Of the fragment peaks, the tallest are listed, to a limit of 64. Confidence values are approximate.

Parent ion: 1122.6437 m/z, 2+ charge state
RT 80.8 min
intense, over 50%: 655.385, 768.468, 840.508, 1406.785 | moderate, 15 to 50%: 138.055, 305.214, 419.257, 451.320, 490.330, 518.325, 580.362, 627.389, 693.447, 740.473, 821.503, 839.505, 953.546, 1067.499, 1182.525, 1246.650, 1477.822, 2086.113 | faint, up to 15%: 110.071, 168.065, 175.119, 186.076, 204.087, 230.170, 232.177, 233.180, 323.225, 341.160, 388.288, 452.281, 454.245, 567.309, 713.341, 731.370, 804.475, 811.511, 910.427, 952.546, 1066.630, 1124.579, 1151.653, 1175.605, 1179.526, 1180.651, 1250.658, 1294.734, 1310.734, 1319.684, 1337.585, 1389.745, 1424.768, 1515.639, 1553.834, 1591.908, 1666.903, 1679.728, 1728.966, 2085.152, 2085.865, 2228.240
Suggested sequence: [TMTpro]-NVHLAPGWLMQLEK[TMTpro]
Probability: 99%
Calculated monoisotopic mass: 2243.2746 Da | Share of listed intensity explained: 48% | Organism: Rattus norvegicus | Neutral mass: 2243.273 Da | Order not fixed by the main ion series: P6-L9
Ions assigned:
- 451.320: y1 +K[TMTpro]
- 580.362: y2 +E
- 693.447: y3 +L
- 821.503: y4 +Q
- 952.546: y5 +M
- 419.257: b1 +[TMTpro]-N
- 518.325: b2 +V
- 655.385: b3 +H
- 768.468: b4 +L
- 839.505: b5 +A
- 804.475: y4-NH3
- 490.330: a2
- 627.389: a3
- 740.473: a4
- 811.511: a5
- 341.160: internal PGW
- 454.245: internal PGWL
- 713.341: internal PGWLMQ
- 110.071: immonium H
- 305.214: intact tag

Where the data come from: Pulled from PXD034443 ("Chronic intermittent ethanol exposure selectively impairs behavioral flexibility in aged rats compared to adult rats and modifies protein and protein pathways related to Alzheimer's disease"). The sample originates from Rattus norvegicus. Conditions of this sample: material: hippocampus; time: aged (70 weeks old at start); tmt mix: ethanol gavage and water gavage rats; fraction: 18. Proteolytic enzyme: trypsin. The instrument in this experiment was Q Exactive HF.